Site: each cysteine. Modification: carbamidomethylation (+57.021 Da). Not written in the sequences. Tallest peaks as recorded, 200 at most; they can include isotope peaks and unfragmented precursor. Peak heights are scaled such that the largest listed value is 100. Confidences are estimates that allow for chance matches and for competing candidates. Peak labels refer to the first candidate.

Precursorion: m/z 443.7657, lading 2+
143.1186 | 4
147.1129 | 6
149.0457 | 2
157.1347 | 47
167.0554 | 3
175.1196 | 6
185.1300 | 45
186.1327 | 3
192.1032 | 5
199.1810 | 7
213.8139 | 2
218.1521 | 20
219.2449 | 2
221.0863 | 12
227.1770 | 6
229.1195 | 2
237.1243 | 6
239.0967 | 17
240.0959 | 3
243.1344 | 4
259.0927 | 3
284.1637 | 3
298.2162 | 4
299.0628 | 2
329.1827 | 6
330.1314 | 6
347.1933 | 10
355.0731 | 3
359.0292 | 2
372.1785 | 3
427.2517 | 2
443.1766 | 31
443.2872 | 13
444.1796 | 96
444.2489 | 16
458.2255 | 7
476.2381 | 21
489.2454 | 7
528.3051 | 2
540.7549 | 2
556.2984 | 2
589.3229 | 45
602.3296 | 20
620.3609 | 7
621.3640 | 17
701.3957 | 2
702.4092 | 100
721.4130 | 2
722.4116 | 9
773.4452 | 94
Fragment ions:
ion	m/z
y1	147.1129
a2	157.1347
b2	185.1300
b2 M+1	186.1327
internal LL-CO	199.1810
y2	218.1521
internal LL	227.1770
internal LE	243.1344
internal EE	259.0927
b3	298.2162
y3-H2O	329.1827
internal EEA	330.1314
y3	347.1933
internal LEE	372.1785
y4-H2O	458.2255
y4	476.2381
y5	589.3229
y6	702.4092
b7-H2O	722.4116
y7	773.4452
Assignment: IALLEEAK
Estimated confidence: near certain
Not ruled out: n/a
PTMs: none
Elemental formula: C40H71N9O13
Precursor mass error: -0.3 ppm
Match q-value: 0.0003

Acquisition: Taxonomy: Homo sapiens. Experimental condition: material: laser-microdissected glomeruli (FFPE kidney biopsy); clinical group: C3 glomerulonephritis. Cleavage enzyme: trypsin.